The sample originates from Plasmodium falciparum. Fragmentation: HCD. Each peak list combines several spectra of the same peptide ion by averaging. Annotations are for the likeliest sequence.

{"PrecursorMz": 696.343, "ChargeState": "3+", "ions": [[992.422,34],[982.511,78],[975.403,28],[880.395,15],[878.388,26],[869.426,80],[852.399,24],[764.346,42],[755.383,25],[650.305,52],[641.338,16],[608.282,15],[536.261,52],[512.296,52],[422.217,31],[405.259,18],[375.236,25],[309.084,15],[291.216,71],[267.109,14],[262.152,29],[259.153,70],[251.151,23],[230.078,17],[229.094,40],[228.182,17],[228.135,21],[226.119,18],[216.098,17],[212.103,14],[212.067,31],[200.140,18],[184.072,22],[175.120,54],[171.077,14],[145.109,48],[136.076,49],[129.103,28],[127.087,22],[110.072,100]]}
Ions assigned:
  175.120 y1
  262.152 y2
  375.236 y3
  512.296 y4
  641.338 y5
  755.383 y6
  869.426 y7
  982.511 y8
  259.153 b1
  422.217 b2
  536.261 b3
  650.305 b4
  764.346 b5
  878.388 b6
  852.399 y7-NH3
  975.403 b7-NH3
  200.140 internal-NI-CO
  228.135 internal-NI
  229.094 internal-NN
  251.151 internal-HL
  267.109 internal-EH
  110.072 immonium H
  136.076 immonium Y
  145.109 tag ion
Leading candidate: (itraq4)-NYNNNNNIINNEHLSR, 99%
PTMs: an iTRAQ 4-plex tag on the N-terminus | Molecular formula: C83[13C]3H135N30[15N]O30 | Explained intensity: 73% | Bond coverage: 14 of 15 | Order taken from the database: N7-I8